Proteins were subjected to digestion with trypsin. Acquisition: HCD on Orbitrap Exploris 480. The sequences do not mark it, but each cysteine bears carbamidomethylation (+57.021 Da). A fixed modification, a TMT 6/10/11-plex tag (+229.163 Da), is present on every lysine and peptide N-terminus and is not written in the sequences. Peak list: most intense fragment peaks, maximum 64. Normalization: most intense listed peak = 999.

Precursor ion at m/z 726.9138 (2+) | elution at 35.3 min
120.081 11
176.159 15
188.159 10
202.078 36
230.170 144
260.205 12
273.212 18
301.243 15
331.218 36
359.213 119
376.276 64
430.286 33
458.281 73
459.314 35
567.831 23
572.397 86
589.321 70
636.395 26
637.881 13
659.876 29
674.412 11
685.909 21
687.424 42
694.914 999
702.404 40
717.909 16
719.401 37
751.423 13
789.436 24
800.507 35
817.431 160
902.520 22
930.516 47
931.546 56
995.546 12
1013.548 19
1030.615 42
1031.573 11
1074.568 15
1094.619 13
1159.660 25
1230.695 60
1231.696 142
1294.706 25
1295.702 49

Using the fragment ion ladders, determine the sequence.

With m/z 726.9138 and charge 2+, the precursor has a neutral mass of 1451.813 Da.

y ions read from the C-terminal end; the starting point is water plus a proton (19.018):
y1 376.276: +357.258 = K(+229.16)
y3 636.395: +260.119 = possibly L/I + M(+15.99), or P + Y (order not shown)
y4 751.423: +115.028 = D
y6 995.546: +244.123 = possibly F + P, or L/I + M (order not shown)
y7 1094.619: +99.073 = V
Delta (MH+ - last y): 358.20 = E with the terminal +229.16

b-ion series, N-terminus onward, starting at 1.007 (a proton):
b1 359.213: +358.206 = E with the terminal +229.16
b2 458.281: +99.068 = V
b3 589.321: +131.040 = M
b4 702.404: +113.083 = L/I
b5 817.431: +115.027 = D
b6 930.516: +113.085 = L/I
Spacing between the final b ion and MH+ minus water: 504.29 = possibly K(+229.16) + M(+15.99) (order not shown)

b 930.516 plus y 376.276 differs from the neutral mass plus two protons by 147.04 = M(+15.99)

Answer: the peptide is EVMLDLM(ox)K, with calculated mass 1451.813 Da. The ladders do not distinguish L from I.

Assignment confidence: 99%
Peak annotations: 376.276 -> y1; 636.395 -> y3; 751.423 -> y4; 995.546 -> y6; 1094.619 -> y7; 359.213 -> b1; 458.281 -> b2; 589.321 -> b3; 702.404 -> b4; 817.431 -> b5; 930.516 -> b6; 459.314 -> y2-CH4SO; 572.397 -> y3-CH4SO; 687.424 -> y4-CH4SO; 800.507 -> y5-CH4SO; 931.546 -> y6-CH4SO; 1030.615 -> y7-CH4SO; 1013.548 -> b7-CH4SO; 331.218 -> a1; 430.286 -> a2; 674.412 -> a4; 789.436 -> a5; 902.520 -> a6; 694.914 -> precursor-CH4SO^2; 717.909 -> precursor-H2O^2; 230.170 -> whole tag